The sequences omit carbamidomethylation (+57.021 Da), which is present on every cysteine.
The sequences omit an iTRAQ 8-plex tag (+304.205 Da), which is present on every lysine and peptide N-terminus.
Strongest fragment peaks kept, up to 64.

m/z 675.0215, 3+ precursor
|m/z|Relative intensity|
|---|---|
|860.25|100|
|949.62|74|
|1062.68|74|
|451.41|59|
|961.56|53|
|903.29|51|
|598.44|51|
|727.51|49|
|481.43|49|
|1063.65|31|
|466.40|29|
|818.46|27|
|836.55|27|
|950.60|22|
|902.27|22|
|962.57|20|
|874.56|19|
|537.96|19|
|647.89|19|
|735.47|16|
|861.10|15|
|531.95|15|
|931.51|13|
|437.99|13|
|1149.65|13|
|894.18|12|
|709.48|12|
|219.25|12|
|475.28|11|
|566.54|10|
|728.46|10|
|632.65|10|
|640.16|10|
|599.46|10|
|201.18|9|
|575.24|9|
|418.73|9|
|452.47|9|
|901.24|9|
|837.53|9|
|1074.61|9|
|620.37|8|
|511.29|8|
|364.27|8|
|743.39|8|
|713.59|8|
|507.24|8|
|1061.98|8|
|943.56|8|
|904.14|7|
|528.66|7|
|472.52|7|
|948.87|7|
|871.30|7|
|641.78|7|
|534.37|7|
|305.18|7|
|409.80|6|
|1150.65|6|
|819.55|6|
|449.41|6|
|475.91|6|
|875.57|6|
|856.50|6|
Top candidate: SDLDTLLSM(ox)EM(ox)K - confident, 99%
Modified residues: oxidation on M9 and oxidation on M11; Elemental formula: C71[13C]14H147N19[15N]2O30S2; Bonds covered: 10 of 11; Observed mass: 2022.043 Da
Interpreted peaks: y1 (451.41), y2 (598.44), y3 (727.51), y4 (874.56), y4++ (437.99), y5 (961.56), y5++ (481.43), y6 (1074.61), y6++ (537.96), b2 (507.24), b3 (620.37), b4 (735.47), b5 (836.55), b6 (949.62), b6++ (475.28), b7 (1062.68), b7++ (531.95), b8 (1149.65), b10++ (713.59), y3-H2O (709.48), y4-H2O (856.50), y5-H2O (943.56), b5-H2O (818.46), b6-H2O++ (466.40), b8-H2O++ (566.54), b9-H2O++ (640.16), y3++ or a1 (364.27), y1 M+1 (452.47), y2 M+1 (599.46), y3 M+1 (728.46), b5-H2O M+1 (819.55), b5 M+1 (837.53), y4 M+1 (875.57), b6 M+1 (950.60), y5 M+1 (962.57), b7 M+1 (1063.65), b8 M+1 (1150.65)

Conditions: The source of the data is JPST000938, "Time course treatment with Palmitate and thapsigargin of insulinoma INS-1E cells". The sample comes from Rattus rattus. Enzyme: trypsin. Peptides were fragmented with CID and the spectra were recorded on LTQ Orbitrap Velos. Fragment m/z values are accurate only to about 0.5.